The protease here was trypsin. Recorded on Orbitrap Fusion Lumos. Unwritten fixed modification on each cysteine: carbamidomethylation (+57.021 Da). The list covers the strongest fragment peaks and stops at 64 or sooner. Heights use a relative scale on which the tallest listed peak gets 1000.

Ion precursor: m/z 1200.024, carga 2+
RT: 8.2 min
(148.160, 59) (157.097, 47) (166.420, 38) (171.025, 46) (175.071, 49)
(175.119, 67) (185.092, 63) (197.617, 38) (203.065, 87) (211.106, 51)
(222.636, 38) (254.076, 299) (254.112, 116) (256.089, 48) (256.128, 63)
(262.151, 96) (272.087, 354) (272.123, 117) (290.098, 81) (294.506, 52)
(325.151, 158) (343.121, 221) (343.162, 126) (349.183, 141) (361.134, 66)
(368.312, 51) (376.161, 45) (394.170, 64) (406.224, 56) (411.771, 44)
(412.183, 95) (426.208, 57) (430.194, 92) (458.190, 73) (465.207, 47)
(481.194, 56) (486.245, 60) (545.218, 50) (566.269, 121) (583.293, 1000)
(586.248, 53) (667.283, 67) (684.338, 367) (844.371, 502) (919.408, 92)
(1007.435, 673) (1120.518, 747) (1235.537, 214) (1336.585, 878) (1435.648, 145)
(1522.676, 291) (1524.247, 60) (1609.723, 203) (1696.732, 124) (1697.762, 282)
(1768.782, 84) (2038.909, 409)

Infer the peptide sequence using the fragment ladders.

The precursor is at m/z 1200.024, its charge is 2+, and its neutral mass is 2398.033 Da.

y ladder, starting at 19.018 for water plus a proton, read from the C-terminus:
y1 175.119: +156.101 = R
y2 262.151: +87.032 = S
y3 349.183: +87.032 = S
y4 486.245: +137.062 = H
y5 583.293: +97.048 = P
y6 684.338: +101.045 = T
y7 844.371: +160.033 = C(+57.02)
y8 1007.435: +163.064 = Y
y9 1120.518: +113.083 = L/I
y10 1235.537: +115.019 = D
y11 1336.585: +101.048 = T
y12 1435.648: +99.063 = V
y14 1609.723: +174.075 = tentatively S + S
y? 2038.909: +429.186 = an unassigned stretch
Delta mass, final y ion to intact peptide (MH+): 360.13 = an unassigned stretch

b ions read from the N-terminal end; the starting point is a proton (1.007):
b2 203.065: +202.058 = tentatively A + M, or D + S, order unknown
b3 290.098: +87.033 = S
b4 361.134: +71.036 = A
b5 458.190: +97.056 = P
b6 545.218: +87.028 = S

b 545.218 plus y 1609.723 differs from the neutral mass plus two protons by 245.11 = an unassigned stretch

Combined: [202.058]SAPS[245.11][174.075]VTDLYCTPHSSR. These steps give only the mass of each gap. L is written for L/I.

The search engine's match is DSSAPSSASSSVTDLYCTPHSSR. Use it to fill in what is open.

DS weighs 202.059, for the gap of 202.058.
SAS weighs 245.101, for the gap of 245.11.
SS weighs 174.064, for the gap of 174.075.
The peptide's calculated mass is 2398.034 Da.

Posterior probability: 99%
Fragment annotation: 175.12 -> y1 +R, 262.15 -> y2 +S, 349.18 -> y3 +S, 486.25 -> y4 +H, 583.29 -> y5 +P, 684.34 -> y6 +T, 844.37 -> y7 +C, 1007.44 -> y8 +Y, 1120.52 -> y9 +L, 1235.54 -> y10 +D, 1336.59 -> y11 +T, 1435.65 -> y12 +V, 1609.72 -> y14 +SS, 2038.91 -> y19, 203.07 -> b2 +DS, 290.10 -> b3 +S, 361.13 -> b4 +A, 458.19 -> b5 +P, 545.22 -> b6 +S, 566.27 -> y5-NH3, 919.41 -> y17-NH3^2, 272.09 -> b3-H2O, 343.12 -> b4-H2O, 175.07 -> a2, 430.19 -> a5, 157.10 -> PS-CO internal, 185.09 -> PS internal, 254.11 -> PSS-H2O internal, 256.13 -> SAP internal, 272.12 -> PSS internal, 343.16 -> SSAP internal